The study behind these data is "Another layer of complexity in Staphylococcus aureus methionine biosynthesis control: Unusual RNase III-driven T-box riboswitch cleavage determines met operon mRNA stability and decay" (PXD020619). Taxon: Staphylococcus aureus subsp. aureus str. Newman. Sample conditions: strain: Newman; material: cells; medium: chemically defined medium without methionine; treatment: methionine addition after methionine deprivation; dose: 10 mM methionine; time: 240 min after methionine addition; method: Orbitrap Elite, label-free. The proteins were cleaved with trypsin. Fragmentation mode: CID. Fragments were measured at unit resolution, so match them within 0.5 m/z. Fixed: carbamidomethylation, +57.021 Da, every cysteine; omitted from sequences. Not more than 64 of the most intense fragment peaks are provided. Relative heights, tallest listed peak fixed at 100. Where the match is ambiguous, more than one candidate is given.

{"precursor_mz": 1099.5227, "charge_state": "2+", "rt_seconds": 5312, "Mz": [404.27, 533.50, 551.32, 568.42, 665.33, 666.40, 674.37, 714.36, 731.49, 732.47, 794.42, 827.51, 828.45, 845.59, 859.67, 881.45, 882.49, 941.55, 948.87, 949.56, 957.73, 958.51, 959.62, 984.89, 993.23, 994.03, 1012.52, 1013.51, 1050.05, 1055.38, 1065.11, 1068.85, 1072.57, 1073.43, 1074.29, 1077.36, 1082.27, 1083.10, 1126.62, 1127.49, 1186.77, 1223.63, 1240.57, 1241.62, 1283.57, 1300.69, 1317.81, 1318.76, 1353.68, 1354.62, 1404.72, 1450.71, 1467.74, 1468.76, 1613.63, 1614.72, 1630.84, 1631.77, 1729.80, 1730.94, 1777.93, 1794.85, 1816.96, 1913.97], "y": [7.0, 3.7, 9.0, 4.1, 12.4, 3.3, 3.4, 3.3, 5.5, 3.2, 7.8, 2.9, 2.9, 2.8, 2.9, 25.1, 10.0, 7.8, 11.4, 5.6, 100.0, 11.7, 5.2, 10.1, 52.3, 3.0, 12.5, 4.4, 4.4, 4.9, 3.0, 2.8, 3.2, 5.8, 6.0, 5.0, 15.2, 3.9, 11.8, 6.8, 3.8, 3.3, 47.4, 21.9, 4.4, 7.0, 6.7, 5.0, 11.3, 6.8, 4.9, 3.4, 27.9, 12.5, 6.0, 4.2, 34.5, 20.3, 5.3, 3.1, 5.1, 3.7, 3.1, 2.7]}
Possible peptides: {"VNAPSVYNINNMSENFTQR": "very strong, 99%"}
Modified residues: none
Molecular formula: C93H144N28O32S
Protein's organism: Staphylococcus aureus
Measured neutral mass: 2197.031 Da
Residues the ladder does not order: N15-F16, T17-R19
Explained peaks:
404.27 → y3
551.32 → y4 or b6-17
568.42 → b6
665.33 → y5
666.40 → y5 M+1
714.36 → b7-17
731.49 → b7
732.47 → b7 M+1
794.42 → y6
827.51 → b8-18
845.59 → b8
881.45 → y7
882.49 → y7 M+1
941.55 → b9-17
957.73 → y16^2
993.23 → y17^2
1012.52 → y8
1013.51 → y8 M+1
1050.05 → y18^2
1072.57 → b10
1126.62 → y9
1127.49 → y9 M+1
1186.77 → b11
1223.63 → y10-17
1240.57 → y10
1241.62 → y10 M+1
1300.69 → b12-17
1317.81 → b12
1318.76 → b12 M+1
1353.68 → y11
1354.62 → y11 M+1
1404.72 → b13
1450.71 → y12-17
1467.74 → y12
1468.76 → y12 M+1
1630.84 → y13
1631.77 → y13 M+1
1729.80 → y14
1730.94 → y14 M+1
1777.93 → b16-17
1794.85 → b16
1816.96 → y15
1913.97 → y16